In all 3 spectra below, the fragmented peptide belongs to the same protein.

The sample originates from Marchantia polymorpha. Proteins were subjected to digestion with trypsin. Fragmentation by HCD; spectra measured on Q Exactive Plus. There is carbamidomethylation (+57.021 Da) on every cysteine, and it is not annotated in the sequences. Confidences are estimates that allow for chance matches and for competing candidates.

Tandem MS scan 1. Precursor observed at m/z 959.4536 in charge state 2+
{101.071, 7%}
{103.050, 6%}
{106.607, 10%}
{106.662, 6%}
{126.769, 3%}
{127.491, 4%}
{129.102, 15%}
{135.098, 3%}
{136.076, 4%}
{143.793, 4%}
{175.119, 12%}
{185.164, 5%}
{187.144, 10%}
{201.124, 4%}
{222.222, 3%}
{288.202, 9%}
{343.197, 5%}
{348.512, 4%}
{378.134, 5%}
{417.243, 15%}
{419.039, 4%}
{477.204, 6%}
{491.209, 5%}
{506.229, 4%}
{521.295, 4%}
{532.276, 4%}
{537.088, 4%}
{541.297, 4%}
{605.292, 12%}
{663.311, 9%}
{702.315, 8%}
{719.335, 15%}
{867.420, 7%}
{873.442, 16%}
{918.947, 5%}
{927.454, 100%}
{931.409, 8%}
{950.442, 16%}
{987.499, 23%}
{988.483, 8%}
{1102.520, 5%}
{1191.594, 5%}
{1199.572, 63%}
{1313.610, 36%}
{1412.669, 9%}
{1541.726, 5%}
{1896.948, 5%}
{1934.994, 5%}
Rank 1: KTM(+15.99)EVNPDNPIMDELR
How sure: secure, 99%
Could also be: none in contention
Peak assignments:
| m/z | ion |
|---|---|
| 175.12 | y1 |
| 288.20 | y2 |
| 378.13 | internal TM(+15.99)E |
| 417.24 | y3 |
| 506.23 | b4 |
| 532.28 | y4 |
| 541.30 | b5-CH4SO |
| 605.29 | b5 |
| 663.31 | y5 |
| 702.32 | b6-NH3 |
| 719.34 | b6 |
| 867.42 | b8-CH4SO |
| 873.44 | y7 |
| 927.45 | prec-CH4SO++ |
| 931.41 | b8 |
| 950.44 | prec-H2O++ |
| 987.50 | y8 |
| 1102.52 | y9 |
| 1191.59 | b11-CH4SO |
| 1199.57 | y10 |
| 1313.61 | y11 |
| 1412.67 | y12 |
| 1541.73 | y13 |

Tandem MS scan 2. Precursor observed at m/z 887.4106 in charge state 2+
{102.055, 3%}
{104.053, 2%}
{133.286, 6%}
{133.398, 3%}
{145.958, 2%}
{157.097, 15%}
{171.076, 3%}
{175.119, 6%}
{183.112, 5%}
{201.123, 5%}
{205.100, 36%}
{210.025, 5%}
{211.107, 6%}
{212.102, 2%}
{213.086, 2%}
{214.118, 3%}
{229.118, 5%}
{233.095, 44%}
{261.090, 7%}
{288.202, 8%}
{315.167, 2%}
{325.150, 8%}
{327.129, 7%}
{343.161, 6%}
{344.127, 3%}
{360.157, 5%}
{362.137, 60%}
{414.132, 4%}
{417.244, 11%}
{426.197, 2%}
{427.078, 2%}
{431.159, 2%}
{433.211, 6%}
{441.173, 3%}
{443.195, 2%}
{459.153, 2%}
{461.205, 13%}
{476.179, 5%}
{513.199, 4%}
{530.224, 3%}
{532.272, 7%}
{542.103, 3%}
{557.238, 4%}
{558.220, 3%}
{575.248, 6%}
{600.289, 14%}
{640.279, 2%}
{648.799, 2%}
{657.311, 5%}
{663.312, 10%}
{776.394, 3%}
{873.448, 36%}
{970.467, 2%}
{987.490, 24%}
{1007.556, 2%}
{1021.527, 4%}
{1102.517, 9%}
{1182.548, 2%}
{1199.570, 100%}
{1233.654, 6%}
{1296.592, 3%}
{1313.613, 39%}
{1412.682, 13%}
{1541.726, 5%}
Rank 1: TMEVNPDNPIMDELR
How sure: secure, 99%
Could also be: none in contention
Peak assignments:
| m/z | ion |
|---|---|
| 102.06 | immonium E |
| 104.05 | immonium M |
| 175.12 | y1 |
| 201.12 | internal EV-CO |
| 205.10 | a2 |
| 211.11 | internal EV-H2O |
| 212.10 | internal NP |
| 213.09 | internal PD |
| 214.12 | internal VN |
| 229.12 | internal EV |
| 233.10 | b2 |
| 261.09 | internal ME |
| 288.20 | y2 |
| 325.15 | internal EVN-H2O |
| 327.13 | internal NPD |
| 343.16 | internal EVN |
| 344.13 | b3-H2O |
| 360.16 | internal MEV |
| 362.14 | b3 |
| 417.24 | y3 |
| 426.20 | internal VNPD |
| 433.21 | a4 |
| 441.17 | internal NPDN |
| 443.20 | b4-H2O |
| 461.21 | b4 |
| 532.27 | y4 |
| 557.24 | b5-H2O |
| 558.22 | b5-NH3 |
| 575.25 | b5 |
| 600.29 | y10++ |
| 648.80 | y11-NH3++ |
| 657.31 | y11++ |
| 663.31 | y5 |
| 776.39 | y6 |
| 873.45 | y7 |
| 970.47 | y8-NH3 |
| 987.49 | y8 |
| 1102.52 | y9 |
| 1182.55 | y10-NH3 |
| 1199.57 | y10 |
| 1296.59 | y11-NH3 |
| 1313.61 | y11 |
| 1412.68 | y12 |
| 1541.73 | y13 |

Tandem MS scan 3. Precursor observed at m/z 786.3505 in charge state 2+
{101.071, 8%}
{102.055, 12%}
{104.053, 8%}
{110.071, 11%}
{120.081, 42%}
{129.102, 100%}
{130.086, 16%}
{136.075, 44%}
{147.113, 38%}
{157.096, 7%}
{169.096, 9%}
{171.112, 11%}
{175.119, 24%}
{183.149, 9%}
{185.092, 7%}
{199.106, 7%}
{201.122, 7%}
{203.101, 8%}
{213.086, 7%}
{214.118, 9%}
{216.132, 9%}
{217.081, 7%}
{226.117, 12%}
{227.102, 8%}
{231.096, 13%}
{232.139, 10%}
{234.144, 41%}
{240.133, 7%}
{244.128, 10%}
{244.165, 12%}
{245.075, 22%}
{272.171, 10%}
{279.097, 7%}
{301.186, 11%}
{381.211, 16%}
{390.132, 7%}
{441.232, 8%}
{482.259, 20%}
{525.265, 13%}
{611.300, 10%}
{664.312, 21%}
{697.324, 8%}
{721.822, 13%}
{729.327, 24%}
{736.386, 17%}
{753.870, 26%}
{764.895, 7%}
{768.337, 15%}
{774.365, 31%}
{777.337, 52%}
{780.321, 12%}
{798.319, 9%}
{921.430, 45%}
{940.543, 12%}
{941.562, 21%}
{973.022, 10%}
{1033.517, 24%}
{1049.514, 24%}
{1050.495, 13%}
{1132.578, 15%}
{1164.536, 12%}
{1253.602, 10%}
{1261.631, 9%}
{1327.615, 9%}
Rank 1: EDYDKFYETFSK
How sure: secure, 99%
Could also be: none in contention
Peak assignments:
| m/z | ion |
|---|---|
| 102.06 | a1 |
| 120.08 | immonium F |
| 129.10 | y1-H2O |
| 130.09 | y1-NH3 |
| 136.08 | immonium Y |
| 147.11 | y1 |
| 203.10 | internal ET-CO |
| 213.09 | internal ET-H2O |
| 216.13 | y2-H2O |
| 217.08 | a2 |
| 231.10 | internal ET |
| 234.14 | y2 |
| 244.13 | internal DK |
| 245.08 | b2 |
| 279.10 | internal DY |
| 381.21 | y3 |
| 390.13 | b3-H2O |
| 482.26 | y4 |
| 525.27 | y8++ |
| 611.30 | y5 |
| 664.31 | y10++ |
| 721.82 | y11++ |
| 774.37 | y6 |
| 777.34 | prec-H2O++ |
| 780.32 | b6-H2O |
| 798.32 | b6 |
| 921.43 | y7 |
| 1049.51 | y8 |
| 1327.62 | y10 |

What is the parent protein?
Histidine kinase/HSP90-like ATPase domain-containing protein (AXG93_4689s1050, A0A176WK91).

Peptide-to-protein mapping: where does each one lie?
EDYDKFYETFSK (407-418), KTMEVNPDNPIMDELR (607-622), TMEVNPDNPIMDELR (608-622).

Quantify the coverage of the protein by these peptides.
A total of 28 of 703 residues (4%).